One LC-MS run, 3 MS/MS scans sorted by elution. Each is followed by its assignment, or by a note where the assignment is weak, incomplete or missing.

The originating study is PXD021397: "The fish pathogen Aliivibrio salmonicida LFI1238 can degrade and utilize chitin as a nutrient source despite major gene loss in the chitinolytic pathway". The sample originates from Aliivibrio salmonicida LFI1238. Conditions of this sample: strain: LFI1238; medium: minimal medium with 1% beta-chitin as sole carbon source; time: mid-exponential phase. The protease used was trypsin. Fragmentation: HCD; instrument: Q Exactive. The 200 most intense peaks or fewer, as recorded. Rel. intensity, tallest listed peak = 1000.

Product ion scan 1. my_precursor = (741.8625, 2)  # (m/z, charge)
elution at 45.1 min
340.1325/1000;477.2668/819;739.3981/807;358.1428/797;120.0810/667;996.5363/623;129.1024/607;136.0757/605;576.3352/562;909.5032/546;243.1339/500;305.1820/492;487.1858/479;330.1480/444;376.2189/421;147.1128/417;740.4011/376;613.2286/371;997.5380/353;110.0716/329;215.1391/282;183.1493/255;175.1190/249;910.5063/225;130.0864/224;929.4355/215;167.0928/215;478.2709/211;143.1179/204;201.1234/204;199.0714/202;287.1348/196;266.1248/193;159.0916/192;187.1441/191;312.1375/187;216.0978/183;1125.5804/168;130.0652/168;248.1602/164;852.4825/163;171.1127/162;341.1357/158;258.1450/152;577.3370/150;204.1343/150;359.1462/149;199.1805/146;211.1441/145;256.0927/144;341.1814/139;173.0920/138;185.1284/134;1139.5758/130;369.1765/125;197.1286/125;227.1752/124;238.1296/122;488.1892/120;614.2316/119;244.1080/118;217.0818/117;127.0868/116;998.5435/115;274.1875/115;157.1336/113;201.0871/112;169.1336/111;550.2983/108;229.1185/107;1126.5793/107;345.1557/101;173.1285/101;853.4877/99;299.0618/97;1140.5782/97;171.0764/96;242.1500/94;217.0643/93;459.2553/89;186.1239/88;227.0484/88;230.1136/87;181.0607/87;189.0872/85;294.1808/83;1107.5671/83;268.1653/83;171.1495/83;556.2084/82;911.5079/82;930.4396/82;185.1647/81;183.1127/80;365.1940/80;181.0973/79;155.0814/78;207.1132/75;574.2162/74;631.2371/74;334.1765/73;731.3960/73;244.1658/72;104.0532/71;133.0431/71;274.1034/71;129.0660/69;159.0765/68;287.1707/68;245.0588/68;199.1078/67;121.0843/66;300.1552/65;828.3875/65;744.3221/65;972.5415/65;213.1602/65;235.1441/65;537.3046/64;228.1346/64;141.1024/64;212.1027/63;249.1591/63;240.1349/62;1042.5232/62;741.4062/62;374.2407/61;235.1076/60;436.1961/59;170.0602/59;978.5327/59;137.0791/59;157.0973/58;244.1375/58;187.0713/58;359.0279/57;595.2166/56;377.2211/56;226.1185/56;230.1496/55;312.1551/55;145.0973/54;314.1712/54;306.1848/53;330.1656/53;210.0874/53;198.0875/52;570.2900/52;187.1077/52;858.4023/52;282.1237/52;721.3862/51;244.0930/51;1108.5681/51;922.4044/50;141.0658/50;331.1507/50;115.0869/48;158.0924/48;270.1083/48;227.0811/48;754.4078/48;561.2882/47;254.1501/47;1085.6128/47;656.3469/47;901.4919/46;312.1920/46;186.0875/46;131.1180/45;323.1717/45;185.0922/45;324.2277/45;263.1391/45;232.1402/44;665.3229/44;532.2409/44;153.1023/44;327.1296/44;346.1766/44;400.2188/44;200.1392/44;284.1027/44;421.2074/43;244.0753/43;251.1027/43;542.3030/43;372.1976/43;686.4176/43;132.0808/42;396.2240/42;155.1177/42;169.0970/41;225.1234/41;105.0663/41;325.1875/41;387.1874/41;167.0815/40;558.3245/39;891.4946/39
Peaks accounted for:
- 147.1128: y1
- 248.1602: y2
- 305.1820: y3
- 376.2189: y4
- 477.2668: y5
- 576.3352: y6
- 739.3981: y7
- 852.4825: y8
- 909.5032: y9
- 996.5363: y10
- 1125.5804: y11
- 245.0588: b2
- 358.1428: b3
- 487.1858: b4
- 574.2162: b5
- 631.2371: b6
- 744.3221: b7
- 129.1024: y1-H2O
- 130.0864: y1-NH3
- 230.1496: y2-H2O
- 287.1707: y3-H2O
- 459.2553: y5-H2O
- 558.3245: y6-H2O
- 721.3862: y7-H2O
- 891.4946: y9-H2O
- 978.5327: y10-H2O
- 1107.5671: y11-H2O
- 227.0484: b2-H2O
- 340.1325: b3-H2O
- 556.2084: b5-H2O
- 613.2286: b6-H2O
- 217.0643: a2
- 330.1480: a3
- 129.0660: internal-AG
- 141.0658: internal-GT-H2O
- 143.1179: internal-GL-CO
- 145.0973: internal-TA-CO
- 155.0814: internal-TA-H2O
- 159.0765: internal-GT
- 171.1127: internal-GL
- 173.0920: internal-TA
- 173.1285: internal-VT-CO
- 183.1127: internal-VT-H2O
- 187.1441: internal-TI-CO
- 189.0872: internal-ES-CO
- 197.1286: internal-TI-H2O
- 199.0714: internal-ES-H2O
- 201.1234: internal-VT
- 212.1027: internal-TAG-H2O
- 215.1391: internal-TI
- 217.0818: internal-ES
- 225.1234: internal-IE-H2O
- 230.1136: internal-TAG
- 235.1441: internal-YV-CO
- 240.1349: internal-SGL-H2O
- 243.1339: internal-IE
- 256.0927: internal-ESG-H2O
- 258.1450: internal-SGL
- 263.1391: internal-YV
- 274.1034: internal-ESG
- 312.1551: internal-IES-H2O
- 330.1656: internal-IES
- 334.1765: internal-GLY
- 387.1874: internal-IESG
- 421.2074: internal-SGLY
- 136.0757: immonium Y
- 137.0791: immonium Y isotope
- 306.1848: y3 isotope
- 331.1507: a3 isotope
- 341.1357: b3-H2O isotope
- 359.1462: b3 isotope
- 377.2211: y4 isotope
- 478.2709: y5 isotope
- 488.1892: b4 isotope
- 577.3370: y6 isotope
- 614.2316: b6-H2O isotope
- 740.4011: y7 isotope
- 741.4062: y7 2nd isotope
- 853.4877: y8 isotope
- 910.5063: y9 isotope
- 911.5079: y9 2nd isotope
- 997.5380: y10 isotope
- 998.5435: y10 2nd isotope
- 1108.5681: y11-H2O isotope
- 1126.5793: y11 isotope
Match: C[Pyro-carbamidomethyl]TIESGLYVTAGTK
Match confidence: 0.75
Precursor neutral mass: 1481.710 Da

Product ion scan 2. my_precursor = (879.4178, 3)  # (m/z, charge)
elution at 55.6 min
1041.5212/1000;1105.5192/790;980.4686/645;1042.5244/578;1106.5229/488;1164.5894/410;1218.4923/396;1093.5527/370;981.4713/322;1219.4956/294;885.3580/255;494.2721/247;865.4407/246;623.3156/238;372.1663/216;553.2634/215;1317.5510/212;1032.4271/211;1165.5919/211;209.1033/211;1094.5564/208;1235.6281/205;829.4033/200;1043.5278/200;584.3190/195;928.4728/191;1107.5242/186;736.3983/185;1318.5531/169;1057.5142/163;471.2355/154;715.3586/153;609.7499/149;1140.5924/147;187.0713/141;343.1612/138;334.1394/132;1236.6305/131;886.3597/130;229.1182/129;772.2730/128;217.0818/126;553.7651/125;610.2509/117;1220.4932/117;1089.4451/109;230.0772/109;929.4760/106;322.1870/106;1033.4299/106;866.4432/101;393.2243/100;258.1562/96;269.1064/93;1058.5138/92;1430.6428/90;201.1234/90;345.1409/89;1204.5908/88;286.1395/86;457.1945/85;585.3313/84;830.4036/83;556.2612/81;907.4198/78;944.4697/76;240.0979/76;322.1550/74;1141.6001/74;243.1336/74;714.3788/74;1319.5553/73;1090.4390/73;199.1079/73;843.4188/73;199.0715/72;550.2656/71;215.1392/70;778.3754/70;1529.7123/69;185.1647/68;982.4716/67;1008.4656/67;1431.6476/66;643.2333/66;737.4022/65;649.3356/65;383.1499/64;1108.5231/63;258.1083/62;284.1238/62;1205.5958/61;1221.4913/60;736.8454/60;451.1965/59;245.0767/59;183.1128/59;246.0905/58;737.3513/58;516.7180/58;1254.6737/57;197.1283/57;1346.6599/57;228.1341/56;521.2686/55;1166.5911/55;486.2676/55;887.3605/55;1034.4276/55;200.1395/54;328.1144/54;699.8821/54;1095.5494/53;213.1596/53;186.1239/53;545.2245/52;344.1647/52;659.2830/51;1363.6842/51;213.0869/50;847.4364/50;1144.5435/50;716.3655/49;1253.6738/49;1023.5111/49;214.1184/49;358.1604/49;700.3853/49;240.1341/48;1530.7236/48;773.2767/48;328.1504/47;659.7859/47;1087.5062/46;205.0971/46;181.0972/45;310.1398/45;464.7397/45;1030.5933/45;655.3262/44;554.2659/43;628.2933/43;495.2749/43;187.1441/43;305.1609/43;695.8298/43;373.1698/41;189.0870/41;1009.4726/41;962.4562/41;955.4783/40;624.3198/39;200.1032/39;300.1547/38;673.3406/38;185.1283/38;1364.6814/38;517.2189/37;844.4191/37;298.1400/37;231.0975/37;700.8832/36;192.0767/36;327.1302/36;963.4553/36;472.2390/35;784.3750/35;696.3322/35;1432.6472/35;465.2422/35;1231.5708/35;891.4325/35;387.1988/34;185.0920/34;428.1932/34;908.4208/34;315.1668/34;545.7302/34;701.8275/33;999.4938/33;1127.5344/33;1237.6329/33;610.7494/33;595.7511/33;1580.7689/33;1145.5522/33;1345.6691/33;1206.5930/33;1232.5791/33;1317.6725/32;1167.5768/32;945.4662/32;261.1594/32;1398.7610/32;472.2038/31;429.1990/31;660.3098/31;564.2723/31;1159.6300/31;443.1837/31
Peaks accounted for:
- 322.1550: y2
- 451.1965: y3
- 550.2656: y4
- 649.3356: y5
- 778.3754: y6
- 907.4198: y7
- 1008.4656: y8
- 1105.5192: y9
- 553.2634: y9^2
- 1204.5908: y10
- 1317.6725: y11
- 269.1064: b2
- 383.1499: b3
- 192.0767: b3^2
- 643.2333: b5
- 772.2730: b6
- 885.3580: b7
- 443.1837: b7^2
- 1032.4271: b8
- 516.7180: b8^2
- 1089.4451: b9
- 545.2245: b9^2
- 1218.4923: b10
- 609.7499: b10^2
- 1317.5510: b11
- 659.2830: b11^2
- 1430.6428: b12
- 1529.7123: b13
- 258.1562: y2-CH4SO
- 387.1988: y3-CH4SO
- 486.2676: y4-CH4SO
- 585.3313: y5-CH4SO
- 714.3788: y6-CH4SO
- 843.4188: y7-CH4SO
- 944.4697: y8-CH4SO
- 1041.5212: y9-CH4SO
- 1087.5062: y9-H2O
- 1140.5924: y10-CH4SO
- 1253.6738: y11-CH4SO
- 286.1395: internal-GEV
- 310.1398: internal-PTE-H2O
- 328.1504: internal-PTE
- 334.1394: internal-FGE
- 358.1604: internal-EEV
- 457.1945: internal-PTEE
- 556.2612: internal-PTEEV
- 655.3262: internal-PTEEVV
- 517.2189: b8^2 isotope
- 545.7302: b9^2 isotope
- 553.7651: y9^2 isotope
- 554.2659: y9^2 2nd isotope
- 610.2509: b10^2 isotope
- 610.7494: b10^2 2nd isotope
- 659.7859: b11^2 isotope
- 773.2767: b6 isotope
- 844.4191: y7-CH4SO isotope
- 886.3597: b7 isotope
- 887.3605: b7 2nd isotope
- 908.4208: y7 isotope
- 945.4662: y8-CH4SO isotope
- 1009.4726: y8 isotope
- 1033.4299: b8 isotope
- 1034.4276: b8 2nd isotope
- 1042.5244: y9-CH4SO isotope
- 1043.5278: y9-CH4SO 2nd isotope
- 1090.4390: b9 isotope
- 1106.5229: y9 isotope
- 1107.5242: y9 2nd isotope
- 1108.5231: y9 3rd isotope
- 1141.6001: y10-CH4SO isotope
- 1205.5958: y10 isotope
- 1206.5930: y10 2nd isotope
- 1219.4956: b10 isotope
- 1220.4932: b10 2nd isotope
- 1221.4913: b10 3rd isotope
- 1254.6737: y11-CH4SO isotope
- 1318.5531: b11 isotope
- 1319.5553: b11 2nd isotope
- 1431.6476: b12 isotope
- 1432.6472: b12 2nd isotope
- 1530.7236: b13 isotope
Match: MHNMEELFGEVLVPTEEVVEM[Oxidation]R as its M+2 isotope
Match confidence: 0.99
Chemical formula: C113H180N28O38S3; Backbone bonds with an ion: 18 of 21; Precursor neutral mass: 2635.232 Da (M+2 peak)

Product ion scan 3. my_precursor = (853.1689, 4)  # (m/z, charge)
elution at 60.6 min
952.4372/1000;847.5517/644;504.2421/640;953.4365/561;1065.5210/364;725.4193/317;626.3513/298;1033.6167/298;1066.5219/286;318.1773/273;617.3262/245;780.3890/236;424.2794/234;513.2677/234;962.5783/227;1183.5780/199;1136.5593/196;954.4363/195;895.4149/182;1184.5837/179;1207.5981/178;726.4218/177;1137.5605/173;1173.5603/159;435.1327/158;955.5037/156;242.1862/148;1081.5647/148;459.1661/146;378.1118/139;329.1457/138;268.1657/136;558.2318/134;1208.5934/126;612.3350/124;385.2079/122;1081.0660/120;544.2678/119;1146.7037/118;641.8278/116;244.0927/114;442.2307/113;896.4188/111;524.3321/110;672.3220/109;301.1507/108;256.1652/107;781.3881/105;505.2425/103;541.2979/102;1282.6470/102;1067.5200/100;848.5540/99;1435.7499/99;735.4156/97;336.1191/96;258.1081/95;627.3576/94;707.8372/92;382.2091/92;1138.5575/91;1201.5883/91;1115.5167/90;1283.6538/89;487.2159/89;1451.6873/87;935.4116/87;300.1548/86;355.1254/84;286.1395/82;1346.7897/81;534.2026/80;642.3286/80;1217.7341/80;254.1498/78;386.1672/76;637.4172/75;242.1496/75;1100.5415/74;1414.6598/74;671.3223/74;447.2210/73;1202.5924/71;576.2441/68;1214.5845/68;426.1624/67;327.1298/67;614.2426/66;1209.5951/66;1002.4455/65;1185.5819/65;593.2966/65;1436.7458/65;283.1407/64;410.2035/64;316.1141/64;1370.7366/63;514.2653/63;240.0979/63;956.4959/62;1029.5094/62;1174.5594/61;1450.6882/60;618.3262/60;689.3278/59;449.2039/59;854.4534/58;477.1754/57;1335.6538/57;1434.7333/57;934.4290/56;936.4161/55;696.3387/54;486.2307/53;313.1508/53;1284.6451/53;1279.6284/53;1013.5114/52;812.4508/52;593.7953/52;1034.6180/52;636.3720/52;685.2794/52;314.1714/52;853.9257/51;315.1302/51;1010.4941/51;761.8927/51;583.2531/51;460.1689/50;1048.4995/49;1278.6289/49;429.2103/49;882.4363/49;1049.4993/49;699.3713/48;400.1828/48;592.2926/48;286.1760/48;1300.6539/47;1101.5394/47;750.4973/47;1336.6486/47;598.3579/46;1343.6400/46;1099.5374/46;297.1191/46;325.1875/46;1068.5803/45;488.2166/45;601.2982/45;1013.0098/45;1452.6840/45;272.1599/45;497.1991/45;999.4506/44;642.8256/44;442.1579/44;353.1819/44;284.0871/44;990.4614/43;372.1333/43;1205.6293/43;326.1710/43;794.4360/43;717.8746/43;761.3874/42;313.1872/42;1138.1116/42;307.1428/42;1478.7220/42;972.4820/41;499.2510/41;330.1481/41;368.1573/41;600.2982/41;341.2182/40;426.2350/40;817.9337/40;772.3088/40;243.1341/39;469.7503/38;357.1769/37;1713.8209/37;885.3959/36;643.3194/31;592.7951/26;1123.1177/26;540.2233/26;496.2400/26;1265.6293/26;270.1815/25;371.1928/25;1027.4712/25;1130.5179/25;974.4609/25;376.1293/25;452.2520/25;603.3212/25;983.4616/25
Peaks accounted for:
- 318.1773: y3
- 447.2210: y4
- 504.2421: y5
- 617.3262: y6
- 780.3890: y7
- 895.4149: y8
- 952.4372: y9
- 1065.5210: y10
- 1136.5593: y11
- 1207.5981: y12
- 1278.6289: y13
- 1335.6538: y14
- 1450.6882: y15
- 256.1652: b3
- 385.2079: b4
- 513.2677: b5
- 626.3513: b6
- 725.4193: b7
- 812.4508: b8
- 972.4820: b9
- 1029.5094: b10
- 1100.5415: b11
- 1201.5883: b12
- 1300.6539: b13
- 301.1507: y3-NH3
- 429.2103: y4-H2O
- 486.2307: y5-H2O
- 487.2159: y5-NH3
- 600.2982: y6-NH3
- 934.4290: y9-H2O
- 935.4116: y9-NH3
- 1048.4995: y10-NH3
- 496.2400: b5-NH3
- 794.4360: b8-H2O
- 1183.5780: b12-H2O
- 1282.6470: b13-H2O
- 598.3579: a6
- 240.0979: internal-EQ-H2O
- 242.1496: internal-QL
- 244.0927: internal-EN
- 254.1498: internal-ATV-H2O
- 258.1081: internal-EQ
- 270.1815: internal-VIG
- 272.1599: internal-ATV
- 286.1395: internal-IGD
- 300.1548: internal-LGE
- 313.1872: internal-AAIG
- 314.1714: internal-IAE
- 315.1302: internal-N[Deamidated]GAA
- 329.1457: internal-AEQ
- 336.1191: internal-GDY
- 341.2182: internal-QLV
- 353.1819: internal-EQL-H2O
- 357.1769: internal-AIGD
- 371.1928: internal-EQL
- 376.1293: internal-SC[Carbamidomethyl]GA
- 442.2307: internal-IAEQ
- 449.2039: internal-IGDY
- 330.1481: internal-AEQ isotope
- 488.2166: y5-NH3 isotope
- 505.2425: y5 isotope
- 618.3262: y6 isotope
- 627.3576: b6 isotope
- 726.4218: b7 isotope
- 781.3881: y7 isotope
- 896.4188: y8 isotope
- 936.4161: y9-NH3 isotope
- 953.4365: y9 isotope
- 954.4363: y9 2nd isotope
- 1049.4993: y10-NH3 isotope
- 1066.5219: y10 isotope
- 1067.5200: y10 2nd isotope
- 1101.5394: b11 isotope
- 1137.5605: y11 isotope
- 1138.5575: y11 2nd isotope
- 1184.5837: b12-H2O isotope
- 1185.5819: b12-H2O 2nd isotope
- 1202.5924: b12 isotope
- 1208.5934: y12 isotope
- 1209.5951: y12 2nd isotope
- 1279.6284: y13 isotope
- 1283.6538: b13-H2O isotope
- 1336.6486: y14 isotope
- 1451.6873: y15 isotope
- 1452.6840: y15 2nd isotope
Match: AIAEQLVSC[Carbamidomethyl]GATVIGTATSEN[Deamidated]GAAAIGDYLGENGK
Match confidence: 0.80
Also possible: AIAEQLVSC[Carbamidomethyl]GATVIGTATSENGAAAIGDYLGENGK as its M+1 isotope (prob. 0.10)
The 1 Da shift has two readings: isotope or deamidation.
Precursor neutral mass: 3408.646 Da